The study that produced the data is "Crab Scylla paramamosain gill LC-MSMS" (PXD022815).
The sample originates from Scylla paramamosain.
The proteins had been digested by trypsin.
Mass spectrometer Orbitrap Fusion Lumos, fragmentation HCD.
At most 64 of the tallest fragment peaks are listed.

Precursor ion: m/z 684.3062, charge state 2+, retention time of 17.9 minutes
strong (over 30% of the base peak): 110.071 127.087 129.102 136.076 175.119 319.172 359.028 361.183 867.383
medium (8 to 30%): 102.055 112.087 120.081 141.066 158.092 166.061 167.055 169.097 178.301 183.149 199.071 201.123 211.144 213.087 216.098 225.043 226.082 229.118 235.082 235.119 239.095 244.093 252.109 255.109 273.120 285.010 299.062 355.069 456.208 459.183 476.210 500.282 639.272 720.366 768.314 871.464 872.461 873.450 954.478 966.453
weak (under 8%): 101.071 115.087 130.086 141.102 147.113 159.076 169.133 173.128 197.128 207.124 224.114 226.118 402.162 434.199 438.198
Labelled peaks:
| m/z | ion |
|---|---|
| 175.12 | y1 |
| 361.18 | y3 |
| 476.21 | y4 |
| 639.27 | y5 |
| 768.31 | y6 |
| 867.38 | y7 |
| 434.20 | y7 2+ |
| 966.45 | y8 |
| 159.08 | b2 |
| 273.12 | b3 |
| 402.16 | b4 |
| 158.09 | y1-NH3 |
| 459.18 | y4-NH3 |
| 141.07 | b2-H2O |
| 255.11 | b3-H2O |
| 102.06 | immonium E |
| 112.09 | immonium R-NH3 |
| 136.08 | immonium Y |
Call: GTNEVVEYN[Deamidated]GER
Match confidence: 0.99
Theoretical neutral mass: 1366.6001 Da
Source protein: Protein disulfide-isomerase (O3P69_013689, A0AAW0SPC2)
Taxon: Scylla paramamosain
Observed mass: 1366.598 Da
Residues whose order the peaks leave open: G1-T2, G10-E11